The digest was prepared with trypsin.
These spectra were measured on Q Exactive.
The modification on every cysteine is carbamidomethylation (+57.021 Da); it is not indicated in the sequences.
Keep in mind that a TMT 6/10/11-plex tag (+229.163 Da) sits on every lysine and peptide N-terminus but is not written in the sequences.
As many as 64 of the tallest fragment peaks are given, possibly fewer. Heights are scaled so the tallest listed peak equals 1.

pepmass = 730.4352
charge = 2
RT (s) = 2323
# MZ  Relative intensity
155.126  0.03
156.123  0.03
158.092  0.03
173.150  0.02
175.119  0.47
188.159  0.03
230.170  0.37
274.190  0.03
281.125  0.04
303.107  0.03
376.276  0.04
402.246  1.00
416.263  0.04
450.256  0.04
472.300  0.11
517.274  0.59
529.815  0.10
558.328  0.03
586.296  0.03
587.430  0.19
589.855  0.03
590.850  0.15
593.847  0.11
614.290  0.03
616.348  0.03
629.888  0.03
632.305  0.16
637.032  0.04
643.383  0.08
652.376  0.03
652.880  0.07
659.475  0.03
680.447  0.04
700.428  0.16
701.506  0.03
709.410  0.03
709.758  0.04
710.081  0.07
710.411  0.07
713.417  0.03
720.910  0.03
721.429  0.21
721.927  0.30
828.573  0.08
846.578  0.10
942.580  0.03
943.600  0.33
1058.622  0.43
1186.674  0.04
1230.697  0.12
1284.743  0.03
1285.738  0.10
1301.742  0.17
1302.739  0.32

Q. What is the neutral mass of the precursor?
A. Computed: 1458.856 Da. Method: (m/z − 1.00728) × 2.

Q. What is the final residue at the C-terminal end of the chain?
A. The residue is arginine (R).

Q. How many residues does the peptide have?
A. Residue count: 9.

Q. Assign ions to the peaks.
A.
- y1 +R, 175.119
- y2 +V, 274.190
- y4 +AG, 402.246
- y5 +D, 517.274
- y6 +N(deam), 632.305
- b1 +K, 587.430
- b3 +IQ, 828.573
- b4 +N(deam), 943.600
- b4^2+, 472.300
- b5 +D, 1058.622
- b5^2+, 529.815
- b7 +AG, 1186.674
- b7^2+, 593.847
- b8 +V, 1285.738
- b8^2+, 643.383
- y1-NH3, 158.092
- y6-H2O, 614.290
- precursor-H2O^2+, 721.429
- precursor-NH3^2+, 721.927
- whole tag, 230.170

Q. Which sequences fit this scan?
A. KIQN(deam)DAGVR, 0.99

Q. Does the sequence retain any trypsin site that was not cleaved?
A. Missed cleavage count: 1; located after K1.

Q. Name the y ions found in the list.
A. y1, y2, y4, y5 and y6.

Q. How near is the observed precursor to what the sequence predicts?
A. Theory gives m/z 730.4353; the error is then -0.1 ppm.